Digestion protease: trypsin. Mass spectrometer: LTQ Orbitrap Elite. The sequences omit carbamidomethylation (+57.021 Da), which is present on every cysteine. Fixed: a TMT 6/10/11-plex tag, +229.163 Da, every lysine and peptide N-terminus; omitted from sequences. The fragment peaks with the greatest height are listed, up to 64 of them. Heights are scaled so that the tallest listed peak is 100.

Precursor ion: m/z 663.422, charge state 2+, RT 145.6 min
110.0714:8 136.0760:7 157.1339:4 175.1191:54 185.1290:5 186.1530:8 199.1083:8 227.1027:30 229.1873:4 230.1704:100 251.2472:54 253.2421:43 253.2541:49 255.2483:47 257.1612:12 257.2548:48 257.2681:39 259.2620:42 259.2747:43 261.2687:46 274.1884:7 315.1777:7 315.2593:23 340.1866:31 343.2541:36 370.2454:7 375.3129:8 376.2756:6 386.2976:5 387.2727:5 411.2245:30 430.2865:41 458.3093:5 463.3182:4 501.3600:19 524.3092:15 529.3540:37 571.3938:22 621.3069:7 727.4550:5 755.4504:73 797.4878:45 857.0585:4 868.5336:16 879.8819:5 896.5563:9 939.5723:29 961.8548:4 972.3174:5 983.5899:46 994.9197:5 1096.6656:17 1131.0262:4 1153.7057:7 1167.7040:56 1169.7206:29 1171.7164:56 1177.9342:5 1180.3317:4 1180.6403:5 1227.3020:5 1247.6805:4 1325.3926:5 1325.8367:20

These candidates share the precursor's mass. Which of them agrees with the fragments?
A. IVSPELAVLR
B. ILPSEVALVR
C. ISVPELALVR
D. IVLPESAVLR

C. Matched b and y ions by option: 11 for A, 8 for B, 14 for C and 7 for D.

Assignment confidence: confident
Annotation: 175.12 = y1, 274.19 = y2, 387.27 = y3, 458.31 = y4, 571.39 = y5, 797.49 = y7, 896.56 = y8, 983.59 = y9, 343.25 = b1, 430.29 = b2, 529.35 = b3, 755.45 = b5, 868.53 = b6, 939.57 = b7, 257.16 = y2-NH3, 370.25 = y3-NH3, 315.26 = a1, 501.36 = a3, 727.46 = a5, 1325.84 = precursor, 340.19 = PEL internal, 411.22 = PELA internal, 524.31 = PELAL internal, 230.17 = whole tag